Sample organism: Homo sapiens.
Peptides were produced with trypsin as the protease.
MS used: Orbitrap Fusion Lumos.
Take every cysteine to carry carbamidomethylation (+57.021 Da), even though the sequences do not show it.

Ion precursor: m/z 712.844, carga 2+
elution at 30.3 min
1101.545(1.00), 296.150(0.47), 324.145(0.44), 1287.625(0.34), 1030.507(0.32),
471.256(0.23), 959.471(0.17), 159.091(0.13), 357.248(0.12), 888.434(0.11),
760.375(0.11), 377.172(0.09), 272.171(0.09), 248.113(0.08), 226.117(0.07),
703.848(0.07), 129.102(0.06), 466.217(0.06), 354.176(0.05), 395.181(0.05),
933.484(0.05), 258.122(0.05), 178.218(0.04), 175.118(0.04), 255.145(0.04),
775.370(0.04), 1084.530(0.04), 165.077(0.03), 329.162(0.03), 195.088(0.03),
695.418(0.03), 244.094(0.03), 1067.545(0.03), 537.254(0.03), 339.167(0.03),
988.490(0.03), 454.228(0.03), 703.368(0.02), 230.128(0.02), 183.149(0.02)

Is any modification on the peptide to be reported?
No modifications to list.

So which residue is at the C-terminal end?
That is arginine (R).

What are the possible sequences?
HWAAAQSQCLPR
Probability: 99%

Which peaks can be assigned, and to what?
m/z 159.091: imm. W
m/z 175.118: y1
m/z 230.128: int(WA-CO)
m/z 255.145: y2-NH3
m/z 258.122: int(WA)
m/z 272.171: y2
m/z 296.150: a2
m/z 324.145: b2
m/z 329.162: int(WAA)
m/z 377.172: b3-H2O
m/z 395.181: b3
m/z 466.217: b4
m/z 537.254: b5
m/z 760.375: y6
m/z 888.434: y7
m/z 959.471: y8
m/z 1030.507: y9
m/z 1101.545: y10
m/z 1287.625: y11

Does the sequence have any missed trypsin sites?
None were missed.

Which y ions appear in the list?
y1, y2, y6, y7, y8, y9, y10 and y11.

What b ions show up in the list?
b2, b3, b4 and b5.

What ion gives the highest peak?
m/z 1101.545 is y10: the last 10 residues (AAAQSQCLPR), charge 1+.